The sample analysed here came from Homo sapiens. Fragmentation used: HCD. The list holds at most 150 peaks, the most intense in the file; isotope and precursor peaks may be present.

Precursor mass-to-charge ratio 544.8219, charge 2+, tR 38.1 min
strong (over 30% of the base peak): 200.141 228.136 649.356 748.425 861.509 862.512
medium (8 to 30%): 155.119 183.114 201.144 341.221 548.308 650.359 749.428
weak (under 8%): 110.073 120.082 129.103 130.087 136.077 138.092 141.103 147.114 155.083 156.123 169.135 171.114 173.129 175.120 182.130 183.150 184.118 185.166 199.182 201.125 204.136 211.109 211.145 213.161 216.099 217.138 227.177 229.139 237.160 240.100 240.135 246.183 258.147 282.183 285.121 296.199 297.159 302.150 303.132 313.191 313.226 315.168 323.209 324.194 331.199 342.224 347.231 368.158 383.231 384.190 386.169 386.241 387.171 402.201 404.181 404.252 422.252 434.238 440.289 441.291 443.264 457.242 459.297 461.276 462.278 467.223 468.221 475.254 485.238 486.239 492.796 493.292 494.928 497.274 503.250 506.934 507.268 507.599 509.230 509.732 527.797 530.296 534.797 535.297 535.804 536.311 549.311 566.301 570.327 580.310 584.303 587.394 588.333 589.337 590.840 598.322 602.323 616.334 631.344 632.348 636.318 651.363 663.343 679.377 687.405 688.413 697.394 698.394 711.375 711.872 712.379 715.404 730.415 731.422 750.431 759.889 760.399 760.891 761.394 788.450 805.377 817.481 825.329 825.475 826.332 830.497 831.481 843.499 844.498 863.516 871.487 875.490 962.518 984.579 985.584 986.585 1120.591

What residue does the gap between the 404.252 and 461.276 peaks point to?
The distance between the peaks is 57.024, which fits the residue mass of glycine (G), 57.021.

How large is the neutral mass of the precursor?
With 1.00728 as the proton mass, (m/z − 1.00728) × 2 = 1087.629 Da.

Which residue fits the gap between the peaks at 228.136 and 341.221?
They sit 113.085 apart, and that matches leucine or isoleucine (L/I) (residue mass 113.084).

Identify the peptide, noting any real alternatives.
NILVTSGGTVK (99%)

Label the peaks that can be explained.
m/z 147.114: y1
m/z 246.183: y2
m/z 347.231: y3
m/z 404.252: y4
m/z 461.276: y5
m/z 548.308: y6
m/z 649.356: y7
m/z 748.425: y8
m/z 861.509: y9
m/z 228.136: b2
m/z 341.221: b3
m/z 440.289: b4
m/z 129.103: y1-H2O
m/z 130.087: y1-NH3
m/z 386.241: y4-H2O
m/z 443.264: y5-H2O
m/z 530.296: y6-H2O
m/z 631.344: y7-H2O
m/z 730.415: y8-H2O
m/z 843.499: y9-H2O
m/z 422.252: y9-H2O^2
m/z 211.109: b2-NH3
m/z 323.209: b3-H2O
m/z 324.194: b3-NH3
m/z 200.141: a2
m/z 313.226: a3
m/z 536.311: precursor-NH3^2
m/z 173.129: int VT-CO
m/z 183.114: int VT-H2O
m/z 185.166: int LV-CO
m/z 199.182: int IL-CO
m/z 201.125: int VT
m/z 213.161: int LV
m/z 216.099: int GGT
m/z 227.177: int IL
m/z 240.135: int GTV-H2O
m/z 258.147: int GTV
m/z 303.132: int TSGG
m/z 315.168: int GGTV
m/z 184.118: int VT-H2O isotope
m/z 201.144: a2 isotope
m/z 229.139: b2 isotope
m/z 342.224: b3 isotope
m/z 441.291: b4 isotope
m/z 462.278: y5 isotope
m/z 549.311: y6 isotope
m/z 632.348: y7-H2O isotope
m/z 650.359: y7 isotope
m/z 651.363: y7 2nd isotope
m/z 731.422: y8-H2O isotope
m/z 749.428: y8 isotope
m/z 750.431: y8 2nd isotope
m/z 844.498: y9-H2O isotope
m/z 862.512: y9 isotope
m/z 863.516: y9 2nd isotope

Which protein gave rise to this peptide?
Cyclin-dependent kinase 4 (CDK4, P11802), residues 145 to 155.

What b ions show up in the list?
b2, b3 and b4.